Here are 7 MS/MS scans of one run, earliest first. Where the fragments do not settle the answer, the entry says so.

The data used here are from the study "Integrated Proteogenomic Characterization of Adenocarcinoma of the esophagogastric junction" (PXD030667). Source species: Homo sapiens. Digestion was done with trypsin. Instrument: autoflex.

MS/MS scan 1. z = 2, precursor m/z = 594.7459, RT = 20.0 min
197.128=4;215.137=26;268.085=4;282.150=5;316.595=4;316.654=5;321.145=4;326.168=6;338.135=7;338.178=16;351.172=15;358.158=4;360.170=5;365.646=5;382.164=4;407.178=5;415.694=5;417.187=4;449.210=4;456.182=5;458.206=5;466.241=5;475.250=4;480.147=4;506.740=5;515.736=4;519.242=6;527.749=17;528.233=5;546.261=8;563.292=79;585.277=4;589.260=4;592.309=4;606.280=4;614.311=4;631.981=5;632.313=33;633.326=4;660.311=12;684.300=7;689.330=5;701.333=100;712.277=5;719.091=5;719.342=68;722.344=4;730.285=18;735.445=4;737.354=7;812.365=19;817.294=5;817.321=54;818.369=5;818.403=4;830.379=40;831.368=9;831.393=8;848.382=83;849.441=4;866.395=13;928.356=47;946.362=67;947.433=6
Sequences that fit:
1. EIESS[Phospho]PQYR | almost certain, 99%
Cleavages seen: 6 of 8
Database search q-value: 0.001
Observed mass: 1187.477 Da
Assignments: {"215.137": "a2", "282.150": "y4²⁺", "338.178": "y2", "360.170": "y6-H3PO4²⁺", "365.646": "y5²⁺", "449.210": "y3-NH3", "466.241": "y3", "480.147": "int SS[Phospho]PQ", "528.233": "b5-H3PO4", "546.261": "y4-NH3", "563.292": "y4", "632.313": "y5-H3PO4", "712.277": "y5-H2O", "719.342": "y6-H3PO4", "730.285": "y5", "817.321": "y6", "848.382": "y7-H3PO4", "928.356": "y7-H2O", "946.362": "y7"}

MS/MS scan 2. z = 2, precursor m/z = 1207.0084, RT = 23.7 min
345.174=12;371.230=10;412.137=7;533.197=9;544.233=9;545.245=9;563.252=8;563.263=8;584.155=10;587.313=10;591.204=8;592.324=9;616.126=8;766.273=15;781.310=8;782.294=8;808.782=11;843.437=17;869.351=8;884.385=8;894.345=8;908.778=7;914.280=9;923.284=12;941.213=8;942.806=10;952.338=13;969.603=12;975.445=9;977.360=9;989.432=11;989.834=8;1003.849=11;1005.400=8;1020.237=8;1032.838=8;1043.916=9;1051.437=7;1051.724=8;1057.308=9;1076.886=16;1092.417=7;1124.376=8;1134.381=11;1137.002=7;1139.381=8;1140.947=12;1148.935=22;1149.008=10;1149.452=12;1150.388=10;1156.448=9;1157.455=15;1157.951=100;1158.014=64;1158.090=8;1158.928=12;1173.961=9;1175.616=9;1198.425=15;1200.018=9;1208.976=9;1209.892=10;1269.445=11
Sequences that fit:
1. TLRESDS[Phospho]AEGDEAESPEQQVR | less likely, 35%
2. TLRES[Phospho]DSAEGDEAESPEQQVR | less likely, 15%
3. T[Phospho]LRESDSAEGDEAESPEQQVR | less likely, 5%
Observed mass: 2412.002 Da
Assignments, taking the likeliest candidate: {"587.313": "b5", "843.437": "y7", "869.351": "b7", "1158.014": "precursor-H3PO4²⁺"}

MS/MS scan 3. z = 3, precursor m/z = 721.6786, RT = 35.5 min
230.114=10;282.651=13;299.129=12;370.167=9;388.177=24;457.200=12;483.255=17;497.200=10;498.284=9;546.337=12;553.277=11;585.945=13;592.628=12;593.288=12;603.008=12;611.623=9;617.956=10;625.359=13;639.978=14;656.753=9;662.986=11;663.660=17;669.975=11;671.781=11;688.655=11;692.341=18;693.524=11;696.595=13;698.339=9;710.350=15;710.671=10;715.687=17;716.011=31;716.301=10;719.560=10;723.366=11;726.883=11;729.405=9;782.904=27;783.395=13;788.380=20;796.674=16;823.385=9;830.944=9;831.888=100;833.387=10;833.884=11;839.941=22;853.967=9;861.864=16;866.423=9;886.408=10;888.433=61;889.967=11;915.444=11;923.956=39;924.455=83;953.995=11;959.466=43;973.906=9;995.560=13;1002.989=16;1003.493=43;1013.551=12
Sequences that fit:
1. ASSAALSC[Carbamidomethyl]S[Phospho]PRPTPAVVHFK | highly likely, 85%
Cleavages seen: 7 of 19
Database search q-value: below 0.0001
Observed mass: 2162.014 Da
Assignments: {"230.114": "int SAA", "299.129": "b4-H2O", "370.167": "b5-H2O", "388.177": "b5", "483.255": "b6-H2O", "498.284": "y9²⁺", "639.978": "y17³⁺", "715.687": "precursor-H2O³⁺", "716.011": "precursor-NH3³⁺", "782.904": "y14-H3PO4²⁺", "788.380": "y13²⁺", "823.385": "y14-NH3²⁺", "831.888": "y14²⁺", "888.433": "y15²⁺", "915.444": "y16-NH3²⁺", "923.956": "y16²⁺", "924.455": "y16²⁺ iso1", "953.995": "y18-H3PO4²⁺", "959.466": "y17²⁺", "995.560": "y9", "1002.989": "y18²⁺"}

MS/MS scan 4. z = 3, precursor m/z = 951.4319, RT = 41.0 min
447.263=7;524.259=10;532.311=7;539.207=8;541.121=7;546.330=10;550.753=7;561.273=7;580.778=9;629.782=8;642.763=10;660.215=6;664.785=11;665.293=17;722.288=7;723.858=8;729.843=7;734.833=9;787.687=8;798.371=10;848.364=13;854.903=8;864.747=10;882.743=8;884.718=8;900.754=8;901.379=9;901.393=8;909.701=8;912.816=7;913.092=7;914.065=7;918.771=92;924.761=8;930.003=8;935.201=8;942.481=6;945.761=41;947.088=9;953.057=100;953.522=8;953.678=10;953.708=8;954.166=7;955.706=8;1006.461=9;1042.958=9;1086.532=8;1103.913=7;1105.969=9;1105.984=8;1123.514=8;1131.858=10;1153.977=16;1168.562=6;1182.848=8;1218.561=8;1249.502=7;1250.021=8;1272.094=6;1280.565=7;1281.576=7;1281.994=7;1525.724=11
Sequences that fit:
1. LPVHVYEVDEEVDKDEDAAS[Phospho]LGSQK | more likely than not, 70%
2. LPVHVYEVDEEVDKDEDAASLGS[Phospho]QK | less likely, 10%
3. LPVHVY[Phospho]EVDEEVDKDEDAASLGSQK | less likely, 5%
Observed mass: 2851.274 Da
Assignments, taking the likeliest candidate: {"447.263": "b4", "532.311": "y5", "546.330": "b5", "664.785": "y12²⁺", "722.288": "y13²⁺", "848.364": "y22³⁺", "918.771": "precursor-H3PO4³⁺", "945.761": "precursor-NH3³⁺", "1006.461": "b17²⁺", "1153.977": "y20²⁺", "1168.562": "b21-H3PO4²⁺", "1280.565": "b23-H2O²⁺"}

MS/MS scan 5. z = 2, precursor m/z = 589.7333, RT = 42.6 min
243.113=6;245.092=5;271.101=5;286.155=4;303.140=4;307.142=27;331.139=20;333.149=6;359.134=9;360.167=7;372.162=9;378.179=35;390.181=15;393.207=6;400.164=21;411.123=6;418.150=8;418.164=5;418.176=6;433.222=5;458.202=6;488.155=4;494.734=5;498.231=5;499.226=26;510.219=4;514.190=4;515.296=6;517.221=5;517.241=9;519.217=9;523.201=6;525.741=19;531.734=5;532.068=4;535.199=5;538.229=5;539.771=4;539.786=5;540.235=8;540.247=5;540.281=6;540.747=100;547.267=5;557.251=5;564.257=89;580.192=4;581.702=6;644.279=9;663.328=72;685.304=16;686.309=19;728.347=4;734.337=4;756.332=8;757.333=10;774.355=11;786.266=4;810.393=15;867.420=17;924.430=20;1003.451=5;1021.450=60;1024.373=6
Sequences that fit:
1. S[Phospho]SGGFVWAC[Carbamidomethyl]K | about even, 55%
2. SS[Phospho]GGFVWAC[Carbamidomethyl]K | about even, 45%
Observed mass: 1177.452 Da
Assignments, taking the likeliest candidate: {"271.101": "b4-H3PO4", "286.155": "int VW", "307.142": "y2", "360.167": "y3-H2O", "378.179": "y3", "418.150": "int WAC[Carbamidomethyl]", "433.222": "int FVW", "517.221": "int VWAC[Carbamidomethyl]", "517.241": "b6-H3PO4", "540.747": "precursor-H3PO4²⁺", "564.257": "y4", "663.328": "y5", "774.355": "b8-H3PO4", "810.393": "y6", "867.420": "y7", "924.430": "y8"}

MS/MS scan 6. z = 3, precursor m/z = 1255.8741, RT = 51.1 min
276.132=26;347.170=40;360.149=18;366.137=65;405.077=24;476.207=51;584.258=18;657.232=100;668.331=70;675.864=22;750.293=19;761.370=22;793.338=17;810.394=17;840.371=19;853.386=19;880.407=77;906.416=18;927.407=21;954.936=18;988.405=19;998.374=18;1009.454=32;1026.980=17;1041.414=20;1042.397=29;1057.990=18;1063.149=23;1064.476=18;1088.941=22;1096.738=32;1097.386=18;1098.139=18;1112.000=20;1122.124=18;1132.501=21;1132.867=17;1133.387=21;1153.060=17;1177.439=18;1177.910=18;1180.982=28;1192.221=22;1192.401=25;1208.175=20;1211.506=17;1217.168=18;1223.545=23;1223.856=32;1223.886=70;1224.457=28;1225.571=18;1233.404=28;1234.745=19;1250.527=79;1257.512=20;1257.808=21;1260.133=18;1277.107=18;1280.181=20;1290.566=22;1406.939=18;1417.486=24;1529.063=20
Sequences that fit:
1. FQAEPYGLEDDTRS[Phospho]LAADDEGGPELEPDYGTATR | less likely, 30%
2. FQAEPYGLEDDT[Phospho]RSLAADDEGGPELEPDYGTATR | less likely, 15%
3. FQAEPY[Phospho]GLEDDTRSLAADDEGGPELEPDYGTATR | less likely, 10%
Observed mass: 3764.600 Da
Assignments, taking the likeliest candidate: {"276.132": "b2", "347.170": "b3", "476.207": "b4", "668.331": "y6", "793.338": "b7", "880.407": "y8", "906.416": "b8", "1009.454": "y9", "1132.501": "b10-H2O", "1180.982": "b21²⁺"}

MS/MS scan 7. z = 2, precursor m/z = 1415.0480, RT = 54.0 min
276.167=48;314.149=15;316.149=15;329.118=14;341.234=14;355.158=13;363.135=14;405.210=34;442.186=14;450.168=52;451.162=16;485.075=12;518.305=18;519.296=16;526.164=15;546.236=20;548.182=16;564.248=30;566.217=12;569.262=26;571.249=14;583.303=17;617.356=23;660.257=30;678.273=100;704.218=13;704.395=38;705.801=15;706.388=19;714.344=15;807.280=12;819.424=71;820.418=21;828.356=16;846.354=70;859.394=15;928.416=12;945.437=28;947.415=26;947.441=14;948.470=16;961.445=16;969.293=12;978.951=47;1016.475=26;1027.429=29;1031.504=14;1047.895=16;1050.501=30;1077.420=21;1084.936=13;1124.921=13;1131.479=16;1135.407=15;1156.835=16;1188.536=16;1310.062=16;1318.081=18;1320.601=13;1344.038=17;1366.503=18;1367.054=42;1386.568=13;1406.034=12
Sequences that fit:
1. SGSMSLDPAVADGSES[Phospho]ET[Phospho]EDSVLETR | about even, 45%
2. SGSMSLDPAVADGS[Phospho]ESET[Phospho]EDSVLETR | about even, 45%
3. SGSMSLDPAVADGS[Phospho]ES[Phospho]ETEDSVLETR | less likely, 10%
Observed mass: 2828.081 Da
Assignments, taking the likeliest candidate: {"276.167": "y2", "316.149": "int SLD", "363.135": "b4", "405.210": "y3", "450.168": "b5", "617.356": "y5", "660.257": "b7-H2O", "678.273": "b7", "704.395": "y6", "819.424": "y7", "828.356": "b9-H2O", "846.354": "b9", "945.437": "b10", "948.470": "y8", "1016.475": "b11", "1027.429": "y19-H3PO4²⁺", "1031.504": "y9-H3PO4", "1084.936": "y20-H3PO4²⁺", "1124.921": "y20-H2O²⁺", "1188.536": "b13", "1386.568": "b15-H2O", "1406.034": "precursor-H2O²⁺"}